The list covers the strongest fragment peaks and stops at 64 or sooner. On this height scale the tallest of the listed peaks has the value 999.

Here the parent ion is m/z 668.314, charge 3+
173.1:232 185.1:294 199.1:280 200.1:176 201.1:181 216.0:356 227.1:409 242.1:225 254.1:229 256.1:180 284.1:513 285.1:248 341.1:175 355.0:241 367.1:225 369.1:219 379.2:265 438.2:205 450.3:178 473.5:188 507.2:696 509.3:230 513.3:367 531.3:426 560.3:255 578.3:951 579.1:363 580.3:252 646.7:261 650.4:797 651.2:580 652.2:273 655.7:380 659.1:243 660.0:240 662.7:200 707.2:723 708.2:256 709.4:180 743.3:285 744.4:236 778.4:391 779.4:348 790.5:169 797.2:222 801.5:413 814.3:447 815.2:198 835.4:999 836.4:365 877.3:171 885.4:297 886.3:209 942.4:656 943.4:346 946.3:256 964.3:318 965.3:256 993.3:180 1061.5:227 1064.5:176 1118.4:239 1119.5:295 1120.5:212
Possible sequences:
- YPGPDAAAAAGPEGAEAGAHGR(+10) 99%
PTMs: a heavy SILAC label on R22
Calculated mass: 2001.9168 Da
Backbone bonds with an ion: 14 of 21
Protein: ATP-dependent RNA helicase DDX51 (DDX51, Q8N8A6)
Position in protein: 9-30
Taxon: Homo sapiens
Stretches of unproven order: Y1-A8
What each peak is:
  185.1 y1
  242.1 y2
  254.1 y5^2+
  379.2 y3
  450.3 y4
  507.2 y5
  531.3 y11^2+
  560.3 y6-H2O or y12^2+
  578.3 y6
  579.1 y6 isotope
  707.2 y7
  708.2 y7 isotope
  743.3 b8
  778.4 y8
  814.3 b9
  815.2 b9 isotope
  835.4 y9
  836.4 y9 isotope
  885.4 b10
  886.3 b10 isotope
  942.4 b11
  943.4 b11 isotope
  964.3 y10
  1061.5 y11
  1118.4 y12

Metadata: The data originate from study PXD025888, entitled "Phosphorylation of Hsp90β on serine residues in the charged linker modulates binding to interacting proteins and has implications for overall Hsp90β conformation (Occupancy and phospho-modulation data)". The sample material stems from Homo sapiens. Note that the instrument was Orbitrap Fusion. Fragments were measured at unit resolution, so match them within 0.5 m/z.